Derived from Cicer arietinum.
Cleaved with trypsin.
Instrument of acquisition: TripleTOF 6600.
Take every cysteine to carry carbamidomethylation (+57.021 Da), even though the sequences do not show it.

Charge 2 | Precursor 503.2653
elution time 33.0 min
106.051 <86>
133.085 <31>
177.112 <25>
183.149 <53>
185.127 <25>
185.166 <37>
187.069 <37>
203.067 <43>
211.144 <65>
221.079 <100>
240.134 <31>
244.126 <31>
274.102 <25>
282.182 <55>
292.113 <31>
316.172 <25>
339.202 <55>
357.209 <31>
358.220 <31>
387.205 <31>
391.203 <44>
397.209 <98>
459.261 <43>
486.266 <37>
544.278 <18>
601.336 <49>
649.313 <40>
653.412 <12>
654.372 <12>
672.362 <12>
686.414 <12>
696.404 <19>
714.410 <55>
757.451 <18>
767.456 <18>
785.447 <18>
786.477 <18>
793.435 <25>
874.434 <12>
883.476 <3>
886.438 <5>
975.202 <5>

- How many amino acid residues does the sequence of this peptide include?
  10 residues long.

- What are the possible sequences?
  IGSVFPIADS, very high

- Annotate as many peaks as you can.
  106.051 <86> y1+
133.085 <31> none
177.112 <25> none
183.149 <53> internal PI-CO
185.127 <25> internal IA
185.166 <37> none
187.069 <37> internal AD
203.067 <43> y2-H2O+
211.144 <65> internal PI
221.079 <100> y2+
240.134 <31> b3-H2O+
244.126 <31> internal GSV
274.102 <25> y3-H2O+
282.182 <55> none
292.113 <31> y3+
316.172 <25> none
339.202 <55> b4-H2O+
357.209 <31> b4+
358.220 <31> none
387.205 <31> none
391.203 <44> none
397.209 <98> none
459.261 <43> none
486.266 <37> b5-H2O+
544.278 <18> none
601.336 <49> b6+
649.313 <40> y6+
653.412 <12> none
654.372 <12> none
672.362 <12> none
686.414 <12> a7+
696.404 <19> b7-H2O+
714.410 <55> b7+
757.451 <18> a8+
767.456 <18> b8-H2O+
785.447 <18> b8+
786.477 <18> none
793.435 <25> none
874.434 <12> y9-H2O+
883.476 <3> none
886.438 <5> none
975.202 <5> none

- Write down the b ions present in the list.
  b4, b6, b7 and b8.

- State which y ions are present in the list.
  y1, y2, y3 and y6.

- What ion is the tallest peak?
  For m/z 221.079, the assignment is y2+: the last 2 residues (DS), charge 1+.

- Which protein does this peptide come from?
  Poly(U)-specific endoribonuclease-B (LOC101494319, A0A1S2YS37), residues 422 to 431.